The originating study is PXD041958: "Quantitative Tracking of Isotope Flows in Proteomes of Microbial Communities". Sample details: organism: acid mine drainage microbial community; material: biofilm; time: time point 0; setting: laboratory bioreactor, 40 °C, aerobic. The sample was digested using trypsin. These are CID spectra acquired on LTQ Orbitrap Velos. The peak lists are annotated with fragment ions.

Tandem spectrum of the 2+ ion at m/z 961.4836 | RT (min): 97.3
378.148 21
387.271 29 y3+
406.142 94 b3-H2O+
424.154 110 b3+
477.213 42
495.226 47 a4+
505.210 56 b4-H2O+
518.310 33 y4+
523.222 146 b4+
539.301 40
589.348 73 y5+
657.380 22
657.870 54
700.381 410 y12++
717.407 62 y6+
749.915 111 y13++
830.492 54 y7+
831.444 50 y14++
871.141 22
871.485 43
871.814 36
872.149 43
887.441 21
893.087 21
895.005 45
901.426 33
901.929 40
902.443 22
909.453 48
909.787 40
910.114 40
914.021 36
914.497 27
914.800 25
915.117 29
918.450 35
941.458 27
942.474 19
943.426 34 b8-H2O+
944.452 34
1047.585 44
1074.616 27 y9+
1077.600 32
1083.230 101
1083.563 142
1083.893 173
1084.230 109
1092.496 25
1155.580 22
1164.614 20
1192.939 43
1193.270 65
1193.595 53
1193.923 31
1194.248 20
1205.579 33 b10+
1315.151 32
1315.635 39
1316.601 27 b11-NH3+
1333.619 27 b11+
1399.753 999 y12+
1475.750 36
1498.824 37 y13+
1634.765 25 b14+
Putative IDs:
#1 EMYVPNNIMLQAMVLR 99%
Modified residues: none; Formula: C84H140N22O23S3; Theoretical neutral mass: 1920.9624 Da; Error: -5.1 ppm; Stretches of unproven order: E1-M2, P5-N7, I8-M9, L15-R16